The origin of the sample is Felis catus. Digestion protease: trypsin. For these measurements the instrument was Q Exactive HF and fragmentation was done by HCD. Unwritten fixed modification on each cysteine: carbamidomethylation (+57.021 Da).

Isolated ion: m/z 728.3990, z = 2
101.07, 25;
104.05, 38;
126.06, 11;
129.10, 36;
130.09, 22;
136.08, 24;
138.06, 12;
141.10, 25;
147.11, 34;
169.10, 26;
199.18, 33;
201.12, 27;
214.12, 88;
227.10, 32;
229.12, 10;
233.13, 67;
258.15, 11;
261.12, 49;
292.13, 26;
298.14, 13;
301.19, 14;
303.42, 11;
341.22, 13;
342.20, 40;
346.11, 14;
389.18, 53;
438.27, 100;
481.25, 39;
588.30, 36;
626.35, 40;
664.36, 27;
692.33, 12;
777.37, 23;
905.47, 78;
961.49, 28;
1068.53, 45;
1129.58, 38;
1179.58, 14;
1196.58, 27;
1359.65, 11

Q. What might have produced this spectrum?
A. GGVIPAPEAPEPPPK
Confidence: very strong

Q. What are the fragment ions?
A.
mz,ion
129.10,y1-H2O
130.09,y1-NH3
147.11,y1
214.12,b3
298.14,internal-APE
341.22,y3
438.27,y4
481.25,y9 2+
664.36,y6
961.49,y9
1129.58,y11